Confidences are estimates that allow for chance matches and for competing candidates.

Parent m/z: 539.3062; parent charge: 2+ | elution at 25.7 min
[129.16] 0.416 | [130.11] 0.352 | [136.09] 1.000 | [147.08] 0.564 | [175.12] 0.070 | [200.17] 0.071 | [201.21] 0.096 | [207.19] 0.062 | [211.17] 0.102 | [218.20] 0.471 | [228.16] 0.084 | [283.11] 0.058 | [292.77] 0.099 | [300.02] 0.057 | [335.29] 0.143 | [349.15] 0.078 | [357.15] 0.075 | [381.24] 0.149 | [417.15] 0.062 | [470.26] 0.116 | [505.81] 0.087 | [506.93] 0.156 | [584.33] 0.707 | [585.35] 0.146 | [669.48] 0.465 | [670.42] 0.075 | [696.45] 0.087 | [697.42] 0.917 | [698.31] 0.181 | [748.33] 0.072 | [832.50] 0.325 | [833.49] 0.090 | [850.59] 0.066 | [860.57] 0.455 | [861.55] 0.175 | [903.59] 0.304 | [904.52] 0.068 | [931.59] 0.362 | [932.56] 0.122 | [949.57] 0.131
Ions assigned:
147.08  y1
218.20  y2
381.24  y3
850.59  y7
228.16  b2
470.26  b4
584.33  b5
292.77  b5^2
697.42  b6
349.15  b6^2
860.57  b7
931.59  b8
129.16  y1-H2O
201.21  y2-NH3
211.17  b2-NH3
136.09  Y immonium
585.35  b5 13C
698.31  b6 13C
861.55  b7 13C
932.56  b8 13C
Best hit: ARIENIYAK
ID confidence: 0.99
Alternative assignments: none close
PTMs: none; Formula: C48H80N14O14; Explained intensity: 69%; Cleavages seen: 6 of 8; From protein: assimilatory sulfite reductase (ferredoxin) (MSMEI_4414, I7FQ98); Species: Mycolicibacterium smegmatis; Precursor neutral mass: 1076.598 Da; Order not fixed by the main ion series: A1-R2, I3-E4

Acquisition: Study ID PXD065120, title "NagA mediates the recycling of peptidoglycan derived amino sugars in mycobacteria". The sample analysed here came from Mycolicibacterium smegmatis. Sample conditions: material: whole cells; medium: Middlebrook 7H9; time: mid-exponential phase (OD600 0.8); genotype: wild type. Cleavage enzyme: trypsin. Acquisition instrument: Orbitrap Fusion. Fragment tolerance: 0.5 m/z.